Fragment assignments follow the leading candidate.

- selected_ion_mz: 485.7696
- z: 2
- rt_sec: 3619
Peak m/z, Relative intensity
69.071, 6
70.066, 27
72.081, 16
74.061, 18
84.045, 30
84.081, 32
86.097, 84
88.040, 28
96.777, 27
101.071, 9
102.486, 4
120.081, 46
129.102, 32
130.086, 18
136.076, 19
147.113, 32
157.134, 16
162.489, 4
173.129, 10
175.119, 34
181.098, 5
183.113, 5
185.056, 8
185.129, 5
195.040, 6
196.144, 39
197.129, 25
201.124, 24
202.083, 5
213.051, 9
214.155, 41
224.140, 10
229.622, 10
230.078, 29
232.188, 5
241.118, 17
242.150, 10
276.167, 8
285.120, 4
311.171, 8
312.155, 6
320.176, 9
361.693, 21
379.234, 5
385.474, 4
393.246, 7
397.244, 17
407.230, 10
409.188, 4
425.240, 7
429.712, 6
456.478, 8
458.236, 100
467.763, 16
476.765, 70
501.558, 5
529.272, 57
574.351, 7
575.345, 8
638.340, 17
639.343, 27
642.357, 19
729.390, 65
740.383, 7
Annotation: y_1 +R 175.119, y_4 +PGE 458.236, y_4^2 229.622, y_5 +A 529.272, y_6 +L 642.357, y_7 +S 729.390, b_2 +QL 242.150, b_2-18 224.140, b_3-18 311.171, b_3-17 312.155, b_4-17 425.240, a_1 101.071, a_2 214.155, prec-18^2 476.765, LA-28 internal 157.134, LS-28 internal 173.129, LS-18 internal 183.113, LA internal 185.129, LS internal 201.124, imm. P 70.066, imm. E-18 84.045, imm. L/I 86.097
Likeliest peptide: QLSLAPGER [near certain]
PTMs: none | Chemical formula: C41H71N13O14 | Cleavages seen: 5 of 8 | Organism: Escherichia coli | Order taken from the database: Q1-L2, P6-E8

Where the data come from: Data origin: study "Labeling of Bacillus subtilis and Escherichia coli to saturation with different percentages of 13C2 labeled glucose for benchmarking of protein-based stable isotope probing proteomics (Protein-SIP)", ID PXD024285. The study's record names Escherichia coli and Bacillus subtilis subsp. subtilis 6051-HGW. Cell pellets lysed in SDS/DTT buffer at 95 °C, FASP tryptic digestion; 400-800 ng peptides on C18 precolumn and 50 cm PepMap C18 column, 140 min gradient, Q Exactive Plus, MS1 resolution 70,000, data-dependent MS/MS. Recorded for this sample: strain: K12; material: cells; medium: M9 minimal medium with glucose; treatment: glucose-2-13C labeling; dose: 0% 13C2 glucose (natural abundance). The protease used was trypsin. MS/MS on Q Exactive Plus, fragmentation by HCD.